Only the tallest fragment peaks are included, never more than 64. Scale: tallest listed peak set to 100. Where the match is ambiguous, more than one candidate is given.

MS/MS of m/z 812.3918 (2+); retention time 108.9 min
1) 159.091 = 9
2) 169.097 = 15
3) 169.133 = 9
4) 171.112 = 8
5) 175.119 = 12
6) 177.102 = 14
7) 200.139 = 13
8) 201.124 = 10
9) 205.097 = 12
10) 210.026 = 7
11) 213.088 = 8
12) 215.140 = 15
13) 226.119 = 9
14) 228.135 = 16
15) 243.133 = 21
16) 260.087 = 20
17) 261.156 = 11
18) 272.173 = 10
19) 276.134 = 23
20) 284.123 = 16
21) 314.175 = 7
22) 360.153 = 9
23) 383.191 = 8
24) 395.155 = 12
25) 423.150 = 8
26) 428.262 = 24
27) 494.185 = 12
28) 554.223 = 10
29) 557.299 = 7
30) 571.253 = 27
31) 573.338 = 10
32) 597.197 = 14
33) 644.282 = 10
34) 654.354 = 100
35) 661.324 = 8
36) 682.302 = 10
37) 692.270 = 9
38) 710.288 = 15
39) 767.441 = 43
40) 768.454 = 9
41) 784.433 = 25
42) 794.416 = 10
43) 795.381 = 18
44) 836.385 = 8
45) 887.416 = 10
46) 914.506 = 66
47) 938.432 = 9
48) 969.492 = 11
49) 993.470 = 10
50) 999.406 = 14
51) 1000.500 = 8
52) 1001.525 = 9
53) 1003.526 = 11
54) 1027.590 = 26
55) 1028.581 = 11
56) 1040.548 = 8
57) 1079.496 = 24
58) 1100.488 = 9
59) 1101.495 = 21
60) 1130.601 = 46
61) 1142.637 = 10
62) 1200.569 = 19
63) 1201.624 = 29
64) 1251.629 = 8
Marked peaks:
* 175.12 = y1
* 428.26 = y4
* 557.30 = y5
* 654.35 = y6
* 767.44 = y7
* 914.51 = y8
* 1027.59 = y9
* 1130.60 = y10
* 1201.62 = y11
* 260.09 = b3
* 423.15 = b4
* 494.19 = b5
* 597.20 = b6
* 710.29 = b7
* 692.27 = b7-18
* 395.16 = a4
* 383.19 = EPVG internal
Sequence: SGDYACIFLPEPVGR
Confidence in the match: 0.99
Modifications: none; Error: -4.5 ppm; Intensity explained: 44%; Bonds covered: 10 of 14; Neutral mass: 1622.769 Da; Order taken from the database: S1-D3, P12-G14

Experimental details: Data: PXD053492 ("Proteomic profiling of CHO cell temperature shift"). The biological material was derived from Cricetulus griseus. The digest was prepared with trypsin. Spectra were recorded on Orbitrap Eclipse using HCD fragmentation.